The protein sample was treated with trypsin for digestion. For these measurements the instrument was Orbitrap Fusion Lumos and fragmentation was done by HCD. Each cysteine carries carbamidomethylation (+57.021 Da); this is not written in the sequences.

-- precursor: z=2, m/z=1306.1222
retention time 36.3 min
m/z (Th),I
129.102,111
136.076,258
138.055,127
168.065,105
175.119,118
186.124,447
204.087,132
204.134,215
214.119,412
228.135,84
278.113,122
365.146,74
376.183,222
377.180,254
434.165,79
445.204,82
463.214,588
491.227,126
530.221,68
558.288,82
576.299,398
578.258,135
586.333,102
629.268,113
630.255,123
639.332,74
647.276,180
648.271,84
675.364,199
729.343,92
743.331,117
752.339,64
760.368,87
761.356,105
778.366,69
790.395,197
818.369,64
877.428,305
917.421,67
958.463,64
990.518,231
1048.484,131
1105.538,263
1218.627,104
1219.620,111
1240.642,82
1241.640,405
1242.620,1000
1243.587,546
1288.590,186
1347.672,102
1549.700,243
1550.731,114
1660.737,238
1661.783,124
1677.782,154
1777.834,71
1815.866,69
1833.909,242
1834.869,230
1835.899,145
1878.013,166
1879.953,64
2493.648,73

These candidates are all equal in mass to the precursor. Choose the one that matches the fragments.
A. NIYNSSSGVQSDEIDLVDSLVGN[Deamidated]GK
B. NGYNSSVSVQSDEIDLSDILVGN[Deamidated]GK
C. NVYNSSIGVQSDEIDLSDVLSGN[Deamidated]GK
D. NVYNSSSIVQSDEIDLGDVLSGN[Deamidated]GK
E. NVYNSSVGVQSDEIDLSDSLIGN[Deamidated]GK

C, NVYNSSIGVQSDEIDLSDVLSGN[Deamidated]GK. Count of matched b and y ions: 5 for A, 2 for B, 18 for C, 11 for D and 6 for E.

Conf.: 98%
Identified fragments: y2 204.13, y4 376.18, y5 463.21, y6 576.30, y7 675.36, y8 790.40, y9 877.43, y10 990.52, y11 1105.54, y12 1218.63, y13 1347.67, y15 1549.70, y16 1677.78, b2 214.12, b3 377.18, b4 491.23, b5 578.26, b7 778.37, y1-18 129.10, y5-18 445.20, y6-18 558.29, y16-17 1660.74, y18-18 1815.87, b6-18 647.28, b6-17 648.27, b7-18 760.37, b7-17 761.36, b8-17 818.37, a2 186.12, internal VQ 228.14, internal YN 278.11, internal YNS 365.15, imm Y 136.08, y12 iso1 1219.62